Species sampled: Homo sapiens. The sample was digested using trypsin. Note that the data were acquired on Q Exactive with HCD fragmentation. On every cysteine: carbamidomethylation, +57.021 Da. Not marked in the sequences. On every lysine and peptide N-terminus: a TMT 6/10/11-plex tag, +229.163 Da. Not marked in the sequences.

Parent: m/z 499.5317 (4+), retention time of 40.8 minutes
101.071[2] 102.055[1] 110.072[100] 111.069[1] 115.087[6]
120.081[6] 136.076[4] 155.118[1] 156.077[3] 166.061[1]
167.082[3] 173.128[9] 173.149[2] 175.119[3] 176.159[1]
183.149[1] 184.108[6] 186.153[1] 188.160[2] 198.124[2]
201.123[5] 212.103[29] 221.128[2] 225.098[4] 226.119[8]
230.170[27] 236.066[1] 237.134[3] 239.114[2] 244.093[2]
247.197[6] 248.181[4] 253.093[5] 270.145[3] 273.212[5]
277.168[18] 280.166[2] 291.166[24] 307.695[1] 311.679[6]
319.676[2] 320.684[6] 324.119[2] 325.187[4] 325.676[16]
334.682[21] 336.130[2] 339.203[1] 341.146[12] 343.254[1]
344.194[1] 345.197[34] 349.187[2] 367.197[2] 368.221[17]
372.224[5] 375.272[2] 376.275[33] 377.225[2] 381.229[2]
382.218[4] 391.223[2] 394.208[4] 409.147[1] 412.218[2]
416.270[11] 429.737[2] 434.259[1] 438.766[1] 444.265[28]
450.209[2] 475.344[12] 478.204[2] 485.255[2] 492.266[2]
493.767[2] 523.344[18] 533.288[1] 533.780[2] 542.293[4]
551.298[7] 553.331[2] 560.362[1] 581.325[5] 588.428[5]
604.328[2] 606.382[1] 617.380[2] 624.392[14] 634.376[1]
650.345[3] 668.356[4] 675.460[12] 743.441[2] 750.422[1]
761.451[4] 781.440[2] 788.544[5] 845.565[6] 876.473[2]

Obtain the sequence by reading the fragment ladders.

The 4+ precursor ion, m/z 499.5317, has neutral mass 1994.098 Da.

The y series goes from the C-terminus, and its starting value is water plus a proton (19.018):
y1 376.275: +357.257 = K(+229.16)
y2 523.344: +147.069 = F
y3 624.392: +101.048 = T
y4 761.451: +137.059 = H
y5 876.473: +115.022 = D
Final y -> MH+: 1118.63 = unidentified residues

For the b series, read from the N-terminus and start from a proton (1.007):
b1 345.197: +344.190 = possibly D, after taking off the terminal +229.16
b2 444.265: +99.068 = V
b3 581.325: +137.060 = H
b4 668.356: +87.031 = S
b5 781.440: +113.084 = L/I

b 781.440 plus y 876.473 differs from the neutral mass plus two protons by 338.20 = unidentified residues

So far the sequence reads [344.190 Da]VHSL[338.20 Da]DHTFK, with masses in place of the unread parts. L = Leu or Ile.

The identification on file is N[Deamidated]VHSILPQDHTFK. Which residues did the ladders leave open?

- [TMT6plex]-N[Deamidated]: calculated 344.190, observed 344.190
- LPQ: calculated 338.195, observed 338.20
Whole peptide: calculated 1994.099 Da, measured 1994.098.

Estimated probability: 0.99
Fragment assignments: Q immonium (101.071), H immonium (110.072), F immonium (120.081), internal SI-CO (173.128), internal PQ-CO (198.124), internal SI (201.123), internal HS (225.098), internal PQ (226.119), tag ion (230.170), internal VH (237.134), internal HT (239.114), internal QD (244.093), internal DH (253.093), b3++ (291.166), b4-H2O++ (325.676), b4++ (334.682), internal LPQ (339.203), internal PQD (341.146), b1 (345.197), y4-H2O++ (372.224), y1 (376.275), y4++ (381.229), b5-H2O++ (382.218), b5++ (391.223), a2 (416.270), y5-H2O++ (429.737), b2 (444.265), internal PQDH (478.204), y6-H2O++ (493.767), y2 (523.344), y7-H2O++ (542.293), y7++ (551.298), a3 (553.331), b3 (581.325), y3-H2O (606.382), y3 (624.392), b4-H2O (650.345), b4 (668.356), y4-H2O (743.441), y4 (761.451), b5 (781.440), y5 (876.473)